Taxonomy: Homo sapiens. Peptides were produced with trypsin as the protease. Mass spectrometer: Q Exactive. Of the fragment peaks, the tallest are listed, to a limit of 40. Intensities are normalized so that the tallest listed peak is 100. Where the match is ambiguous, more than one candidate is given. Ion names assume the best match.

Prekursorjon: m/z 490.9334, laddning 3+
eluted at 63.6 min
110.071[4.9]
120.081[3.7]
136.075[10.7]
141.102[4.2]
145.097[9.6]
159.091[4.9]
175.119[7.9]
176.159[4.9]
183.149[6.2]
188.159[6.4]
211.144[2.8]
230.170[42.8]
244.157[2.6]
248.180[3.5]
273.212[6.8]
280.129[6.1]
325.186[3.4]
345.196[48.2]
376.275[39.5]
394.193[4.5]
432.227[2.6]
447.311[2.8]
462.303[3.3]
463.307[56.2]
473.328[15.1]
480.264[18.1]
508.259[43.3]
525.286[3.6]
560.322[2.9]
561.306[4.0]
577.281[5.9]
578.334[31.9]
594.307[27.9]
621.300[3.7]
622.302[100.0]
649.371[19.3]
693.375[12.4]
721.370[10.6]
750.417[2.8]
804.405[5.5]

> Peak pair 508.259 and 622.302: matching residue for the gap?
The step is 114.043; asparagine (N) has residue mass 114.043 and matches it.

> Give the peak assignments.
136.075 (immonium Y), 230.170 (intact tag), 325.186 (y4++), 345.196 (b1), 376.275 (y1), 463.307 (y2), 480.264 (a2), 508.259 (b2), 560.322 (y3-H2O), 561.306 (y3-NH3), 578.334 (y3), 594.307 (a3), 622.302 (b3), 649.371 (y4), 693.375 (a4), 721.370 (b4), 750.417 (y5), 804.405 (b5-H2O)

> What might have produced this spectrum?
[+229.1629]-DYNVTAN[+0.9840]SK[+229.1629] (confidence 0.99)

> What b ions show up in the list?
b1, b2, b3 and b4.

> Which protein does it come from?
L-lactate dehydrogenase A chain (LDHA, P00338), residues 82 to 90.